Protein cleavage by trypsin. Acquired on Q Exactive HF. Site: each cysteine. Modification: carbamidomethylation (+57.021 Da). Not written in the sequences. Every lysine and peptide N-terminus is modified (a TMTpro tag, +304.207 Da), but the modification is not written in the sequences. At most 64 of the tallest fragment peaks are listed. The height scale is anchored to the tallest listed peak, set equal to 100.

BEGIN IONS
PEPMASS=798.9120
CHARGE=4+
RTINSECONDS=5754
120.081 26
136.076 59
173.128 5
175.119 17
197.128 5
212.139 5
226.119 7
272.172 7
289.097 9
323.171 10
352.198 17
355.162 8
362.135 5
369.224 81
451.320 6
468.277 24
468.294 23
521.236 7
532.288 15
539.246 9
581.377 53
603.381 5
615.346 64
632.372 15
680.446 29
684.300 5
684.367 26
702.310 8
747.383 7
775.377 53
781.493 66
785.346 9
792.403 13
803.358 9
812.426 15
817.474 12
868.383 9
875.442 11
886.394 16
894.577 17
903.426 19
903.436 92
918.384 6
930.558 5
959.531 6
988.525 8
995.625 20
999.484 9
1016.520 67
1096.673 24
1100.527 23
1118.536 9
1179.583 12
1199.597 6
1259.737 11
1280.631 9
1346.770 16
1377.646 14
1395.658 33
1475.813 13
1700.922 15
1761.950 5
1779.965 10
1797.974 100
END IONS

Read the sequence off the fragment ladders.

Given a precursor m/z of 798.9120 and a charge of 4+, the neutral mass equals 3191.619 Da.

y fragments, read from the C-terminus, starting with one water and one proton (19.018):
y1 175.119: +156.101 = R
y2 272.172: +97.053 = P
y3 369.224: +97.052 = P
y4 468.294: +99.070 = V
y5 581.377: +113.083 = L/I
y6 680.446: +99.069 = V
y7 781.493: +101.047 = T
y8 894.577: +113.084 = L/I
y9 995.625: +101.048 = T
y10 1096.673: +101.048 = T
y11 1259.737: +163.064 = Y
y12 1346.770: +87.033 = S
y13 1475.813: +129.043 = E
y15 1700.922: +225.109 = a mass that would fit P + Q
y16 1797.974: +97.052 = P
Difference between MH+ and the last y ion: 1394.65 = a stretch that the mass alone does not identify

b ladder (N-terminus first), start = proton (1.007):
b1 468.277: +467.270 = Y with the terminal +304.21
b2 615.346: +147.069 = F
b3 775.377: +160.031 = C(+57.02)
b4 903.436: +128.059 = Q
b5 1016.520: +113.084 = L/I
b6 1179.583: +163.063 = Y
b7 1280.631: +101.048 = T
b8 1395.658: +115.027 = D

These singly charged ions give only part of the sequence: YFCQLYTDP(225.109 Da)ESYTTLTVLVPPR. Mass does not tell L from I, so L stands for either.

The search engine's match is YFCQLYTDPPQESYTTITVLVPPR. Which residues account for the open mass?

The gap of 225.109 is PQ, calculated 225.111.
The whole peptide comes to 3191.617 Da, against 3191.619 measured.

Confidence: very strong
Labelled peaks: 120.081 Imm-F, 136.076 Imm-Y, 175.119 y1, 197.128 internal-VP, 226.119 internal-PQ, 272.172 y2, 289.097 internal-CQ, 323.171 internal-PPQ, 352.198 y3-17, 355.162 internal-PQE, 369.224 y3, 468.277 b1, 468.294 y4, 539.246 internal-PPQES, 581.377 y5, 615.346 b2, 680.446 y6, 702.310 internal-PPQESY, 747.383 a3, 775.377 b3, 781.493 y7, 875.442 a4, 894.577 y8, 903.436 b4, 988.525 a5, 995.625 y9, 1016.520 b5, 1096.673 y10, 1179.583 b6, 1259.737 y11, 1280.631 b7, 1346.770 y12, 1377.646 b8-18, 1395.658 b8, 1475.813 y13, 1700.922 y15, 1779.965 y16-18, 1797.974 y16